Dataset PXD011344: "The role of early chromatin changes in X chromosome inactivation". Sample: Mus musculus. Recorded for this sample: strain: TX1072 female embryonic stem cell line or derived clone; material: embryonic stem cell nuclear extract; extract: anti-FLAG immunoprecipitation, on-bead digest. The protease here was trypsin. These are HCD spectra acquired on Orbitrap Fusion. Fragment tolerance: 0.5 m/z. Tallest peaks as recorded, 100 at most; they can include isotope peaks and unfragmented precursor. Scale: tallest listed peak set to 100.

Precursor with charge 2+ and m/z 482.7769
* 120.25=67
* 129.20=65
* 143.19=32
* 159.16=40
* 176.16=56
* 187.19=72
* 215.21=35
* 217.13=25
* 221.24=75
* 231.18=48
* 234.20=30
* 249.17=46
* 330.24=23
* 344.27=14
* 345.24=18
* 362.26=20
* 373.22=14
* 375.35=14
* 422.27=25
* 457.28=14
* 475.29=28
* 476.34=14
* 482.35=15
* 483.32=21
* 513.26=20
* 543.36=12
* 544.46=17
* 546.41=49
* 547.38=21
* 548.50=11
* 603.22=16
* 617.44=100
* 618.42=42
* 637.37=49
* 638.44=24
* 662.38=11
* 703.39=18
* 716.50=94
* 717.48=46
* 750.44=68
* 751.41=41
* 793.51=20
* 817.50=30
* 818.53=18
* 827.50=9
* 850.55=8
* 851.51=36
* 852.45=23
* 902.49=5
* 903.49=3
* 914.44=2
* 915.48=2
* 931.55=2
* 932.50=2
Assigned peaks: y(2) at 234.20 | y(3) at 362.26 | y(4) at 475.29 | y(5) at 546.41 | y(6) at 617.44 | y(7) at 716.50 | y(8) at 817.50 | b(2) at 249.17 | b(8) at 818.53 | y(1)-H2O at 129.20 | y(2)-NH3 at 217.13 | y(3)-H2O at 344.27 | y(3)-NH3 at 345.24 | y(4)-H2O at 457.28 | b(2)-H2O at 231.18 | b(3)-H2O at 330.24 | a(2) at 221.24 | y(5) isotope at 547.38 | y(6) isotope at 618.42 | y(7) isotope at 717.48
Top hit: FTVAALQSK
Posterior probability: 99%
Competing matches: -
Elemental formula: C44H73N11O13; Error: +0.3 ppm; Matched intensity: 50%; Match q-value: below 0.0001; Protein: ORC ubiquitin ligase 1 (Obi1, Q8K2Y0); Residues: 217-225; Organism: Mus musculus; Precursor neutral mass: 963.539 Da; Order taken from the database: none